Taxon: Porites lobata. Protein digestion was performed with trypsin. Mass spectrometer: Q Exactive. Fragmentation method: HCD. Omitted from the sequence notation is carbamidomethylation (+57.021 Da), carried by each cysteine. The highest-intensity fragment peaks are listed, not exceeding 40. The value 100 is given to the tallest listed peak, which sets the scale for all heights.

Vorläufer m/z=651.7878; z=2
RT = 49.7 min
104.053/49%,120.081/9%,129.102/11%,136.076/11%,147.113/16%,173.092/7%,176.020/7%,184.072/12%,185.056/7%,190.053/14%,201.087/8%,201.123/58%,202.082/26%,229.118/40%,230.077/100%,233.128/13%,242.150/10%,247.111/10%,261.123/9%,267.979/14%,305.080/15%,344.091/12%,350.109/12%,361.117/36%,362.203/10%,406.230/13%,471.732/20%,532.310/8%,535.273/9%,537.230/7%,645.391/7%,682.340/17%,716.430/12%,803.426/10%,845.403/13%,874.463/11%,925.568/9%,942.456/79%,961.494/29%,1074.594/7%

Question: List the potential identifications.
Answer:
- NDMPYFETSAK	99%

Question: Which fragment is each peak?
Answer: y1 147.113, y4 406.230, y5 535.273, y6 682.340, y7 845.403, y8 942.456, y8^2+ 471.732, b2 230.077, b3 361.117, y1-H2O 129.102, y2-NH3 201.123, b3-NH3 344.091, a2 202.082, internal PY-CO 233.128, internal PY 261.123, M immonium 104.053, F immonium 120.081, Y immonium 136.076
Probable second peptide in the scan: EAADSLALAVSQK (2+), giving b2 201.087, y3 362.203, y5 532.310, y6 645.391, y7 716.430